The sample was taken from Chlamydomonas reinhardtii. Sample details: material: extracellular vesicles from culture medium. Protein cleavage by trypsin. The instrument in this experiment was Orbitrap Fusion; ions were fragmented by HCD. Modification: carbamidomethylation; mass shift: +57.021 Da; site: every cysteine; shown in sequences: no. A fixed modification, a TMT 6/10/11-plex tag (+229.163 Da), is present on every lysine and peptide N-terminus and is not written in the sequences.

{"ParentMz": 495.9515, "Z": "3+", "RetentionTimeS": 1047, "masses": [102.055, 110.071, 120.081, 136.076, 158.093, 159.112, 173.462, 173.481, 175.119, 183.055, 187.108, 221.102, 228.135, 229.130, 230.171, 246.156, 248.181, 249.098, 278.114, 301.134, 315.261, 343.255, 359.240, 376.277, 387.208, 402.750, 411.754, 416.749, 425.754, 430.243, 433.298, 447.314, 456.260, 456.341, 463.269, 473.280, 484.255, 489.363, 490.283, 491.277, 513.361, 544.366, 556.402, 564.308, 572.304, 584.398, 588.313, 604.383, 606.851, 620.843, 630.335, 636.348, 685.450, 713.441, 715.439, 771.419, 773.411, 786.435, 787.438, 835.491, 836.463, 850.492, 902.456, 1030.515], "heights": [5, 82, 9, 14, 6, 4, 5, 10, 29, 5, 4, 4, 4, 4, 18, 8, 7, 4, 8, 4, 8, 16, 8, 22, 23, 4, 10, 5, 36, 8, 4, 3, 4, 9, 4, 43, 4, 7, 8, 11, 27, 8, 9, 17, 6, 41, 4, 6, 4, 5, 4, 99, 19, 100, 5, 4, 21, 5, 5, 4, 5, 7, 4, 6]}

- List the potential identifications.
  1. IIGAEHYNIAR (confident)

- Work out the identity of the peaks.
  [(102.055, "imm. E"), (110.071, "imm. H"), (136.076, "imm. Y"), (158.093, "y1-NH3"), (175.119, "y1"), (228.135, "internal NI"), (229.130, "y2-NH3"), (230.171, "tag ion"), (246.156, "y2"), (278.114, "internal YN"), (315.261, "a1"), (343.255, "b1"), (359.240, "y3"), (387.208, "y6++"), (416.749, "b6-H2O++"), (425.754, "b6++"), (456.260, "y4-NH3"), (456.341, "b2"), (473.280, "y4"), (513.361, "b3"), (556.402, "a4"), (564.308, "b8++"), (572.304, "y10++"), (584.398, "b4"), (620.843, "b9++"), (636.348, "y5"), (685.450, "a5"), (713.441, "b5"), (773.411, "y6"), (850.492, "b6"), (902.456, "y7"), (1030.515, "y9")]

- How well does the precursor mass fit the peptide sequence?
  Theory gives m/z 495.9507; the error is then +1.6 ppm.

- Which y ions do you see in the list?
  y1, y2, y3, y4, y5, y6, y7, y9 and y10.